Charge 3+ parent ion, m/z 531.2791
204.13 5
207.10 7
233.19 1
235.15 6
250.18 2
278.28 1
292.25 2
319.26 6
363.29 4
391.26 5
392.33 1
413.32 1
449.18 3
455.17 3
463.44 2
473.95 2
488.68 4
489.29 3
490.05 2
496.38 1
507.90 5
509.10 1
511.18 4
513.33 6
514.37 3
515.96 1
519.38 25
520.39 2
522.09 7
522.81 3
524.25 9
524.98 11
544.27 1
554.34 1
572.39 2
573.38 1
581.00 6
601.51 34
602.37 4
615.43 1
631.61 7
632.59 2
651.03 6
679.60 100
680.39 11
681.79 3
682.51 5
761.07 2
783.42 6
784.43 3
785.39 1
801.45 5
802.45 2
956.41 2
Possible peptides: {"AYGVYLQDLGHSLR": 0.99}
Modified residues: none
Elemental formula: C72H110N20O21
Mass error: +0.0 ppm
Matched intensity: 55%
Protein: Thioredoxin peroxidase (CGI_10024227, K1QLH0)
Protein positions: 163-176
Observed mass: 1590.815 Da
Order taken from the database: L6-D8, L9-R14
Fragment ions: y6 = 682.51; y9(2+) = 519.38; y10(2+) = 601.51; y11(2+) = 651.03; y12(2+) = 679.60; y13(2+) = 761.07; b2 = 235.15; b4 = 391.26; a2 = 207.10; b4 13C = 392.33

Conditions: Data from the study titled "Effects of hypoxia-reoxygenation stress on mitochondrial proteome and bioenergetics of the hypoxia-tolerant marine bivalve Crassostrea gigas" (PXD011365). Source species: Magallana gigas. Proteins were digested with trypsin. Fragment m/z values are accurate only to about 0.5.